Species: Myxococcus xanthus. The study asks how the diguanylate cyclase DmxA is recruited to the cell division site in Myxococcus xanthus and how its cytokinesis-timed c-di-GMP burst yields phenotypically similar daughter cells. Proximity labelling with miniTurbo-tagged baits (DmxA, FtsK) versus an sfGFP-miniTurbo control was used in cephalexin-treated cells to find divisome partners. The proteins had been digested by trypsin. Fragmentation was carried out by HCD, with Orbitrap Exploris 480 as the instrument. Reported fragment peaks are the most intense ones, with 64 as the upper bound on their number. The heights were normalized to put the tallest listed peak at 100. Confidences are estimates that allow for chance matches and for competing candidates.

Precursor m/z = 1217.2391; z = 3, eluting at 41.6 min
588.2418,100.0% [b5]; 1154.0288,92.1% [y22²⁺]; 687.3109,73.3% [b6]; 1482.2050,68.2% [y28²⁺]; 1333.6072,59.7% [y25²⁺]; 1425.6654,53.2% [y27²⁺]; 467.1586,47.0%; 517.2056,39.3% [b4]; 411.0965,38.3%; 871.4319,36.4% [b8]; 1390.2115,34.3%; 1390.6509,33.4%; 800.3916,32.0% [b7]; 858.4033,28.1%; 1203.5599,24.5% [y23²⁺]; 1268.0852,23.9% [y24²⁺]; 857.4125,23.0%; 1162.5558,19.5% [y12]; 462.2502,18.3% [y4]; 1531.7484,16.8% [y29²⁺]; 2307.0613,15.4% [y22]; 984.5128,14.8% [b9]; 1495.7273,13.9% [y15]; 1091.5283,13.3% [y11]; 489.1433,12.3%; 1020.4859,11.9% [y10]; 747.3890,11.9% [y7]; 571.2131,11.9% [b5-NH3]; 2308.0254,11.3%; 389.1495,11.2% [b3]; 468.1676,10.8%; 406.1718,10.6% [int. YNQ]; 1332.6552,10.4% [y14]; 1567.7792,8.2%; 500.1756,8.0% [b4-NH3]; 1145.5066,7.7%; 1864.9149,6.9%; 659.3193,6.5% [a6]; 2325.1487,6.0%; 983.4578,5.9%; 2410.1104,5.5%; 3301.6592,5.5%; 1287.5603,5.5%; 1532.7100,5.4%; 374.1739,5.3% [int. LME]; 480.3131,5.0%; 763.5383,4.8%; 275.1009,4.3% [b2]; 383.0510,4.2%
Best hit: [-17.0265]-QYNQAVIALMEVPESETHMYGIAAGTDLGDGVMR [very high, 99%]
Explained intensity: 72%; Precursor neutral mass: 3648.695 Da; Order taken from the database: Q1-Y2, P13-M19, G21-I22, G25-D27, L28-D30, G31-R34